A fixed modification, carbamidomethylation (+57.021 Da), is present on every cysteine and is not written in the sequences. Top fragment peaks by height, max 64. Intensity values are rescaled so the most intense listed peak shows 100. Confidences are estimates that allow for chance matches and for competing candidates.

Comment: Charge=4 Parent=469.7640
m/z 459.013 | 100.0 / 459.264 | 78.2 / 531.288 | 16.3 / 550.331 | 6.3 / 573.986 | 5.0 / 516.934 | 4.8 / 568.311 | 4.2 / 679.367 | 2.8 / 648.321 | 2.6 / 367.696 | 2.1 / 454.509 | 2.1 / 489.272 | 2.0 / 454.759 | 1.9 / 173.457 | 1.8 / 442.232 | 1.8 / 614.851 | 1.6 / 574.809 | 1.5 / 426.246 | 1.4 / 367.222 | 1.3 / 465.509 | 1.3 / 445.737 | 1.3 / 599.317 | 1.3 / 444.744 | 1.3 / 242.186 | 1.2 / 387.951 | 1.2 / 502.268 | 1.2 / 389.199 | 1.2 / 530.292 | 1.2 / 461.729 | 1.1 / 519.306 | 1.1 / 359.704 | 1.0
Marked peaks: -
Proposed sequence: not identified
Neutral mass: 1875.027 Da

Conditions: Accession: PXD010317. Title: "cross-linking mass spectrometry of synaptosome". Taxonomy: Mus musculus. Sample conditions: run type: fraction series; strain: C57BL/6; material: cerebellum; extract: synaptosome fraction; treatment: DSSO cross-linking; fraction: SCX fraction 19. Digestion enzyme: trypsin. The instrument was LTQ Orbitrap Elite, and the fragmentation method was CID.